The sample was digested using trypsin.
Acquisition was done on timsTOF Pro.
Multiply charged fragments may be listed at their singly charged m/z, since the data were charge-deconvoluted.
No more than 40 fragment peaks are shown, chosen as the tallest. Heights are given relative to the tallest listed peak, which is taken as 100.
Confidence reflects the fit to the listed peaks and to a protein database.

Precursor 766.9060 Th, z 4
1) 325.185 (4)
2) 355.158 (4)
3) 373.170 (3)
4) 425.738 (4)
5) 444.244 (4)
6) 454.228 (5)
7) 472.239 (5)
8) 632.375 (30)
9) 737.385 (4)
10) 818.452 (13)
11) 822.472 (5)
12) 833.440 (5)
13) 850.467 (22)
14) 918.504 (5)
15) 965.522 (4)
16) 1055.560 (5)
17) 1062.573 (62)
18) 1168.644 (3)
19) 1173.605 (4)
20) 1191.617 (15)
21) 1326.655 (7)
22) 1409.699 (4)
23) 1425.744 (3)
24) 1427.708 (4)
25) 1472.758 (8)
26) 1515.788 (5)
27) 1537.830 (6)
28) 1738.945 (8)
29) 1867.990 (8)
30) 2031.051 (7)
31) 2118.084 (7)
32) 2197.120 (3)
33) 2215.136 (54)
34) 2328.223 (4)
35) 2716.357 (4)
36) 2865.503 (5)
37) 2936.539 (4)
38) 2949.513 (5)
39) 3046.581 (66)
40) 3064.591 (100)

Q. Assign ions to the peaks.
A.
  918.504 y8
  1055.560 y9 +H
  1168.644 y10 +I
  1425.744 y12 +QE
  1738.945 y15 +TLV
  1867.990 y16 +E
  2031.051 y17 +Y
  2118.084 y18 +S
  2215.136 y19 +P
  2328.223 y20 +L
  2865.503 y24
  2936.539 y25 +A
  737.385 b6
  850.467 b7 +L
  425.738 b7++
  1326.655 b11
  1427.708 b12 +T
  2197.120 y19-H2O
  833.440 b7-NH3
  1409.699 b12-H2O
  2716.357 b23-H2O
  822.472 a7
  3064.591 precursor

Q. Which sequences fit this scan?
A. QAFRPHLPSYETLVQEIHHYVTSIAK
Chance of being right: 99%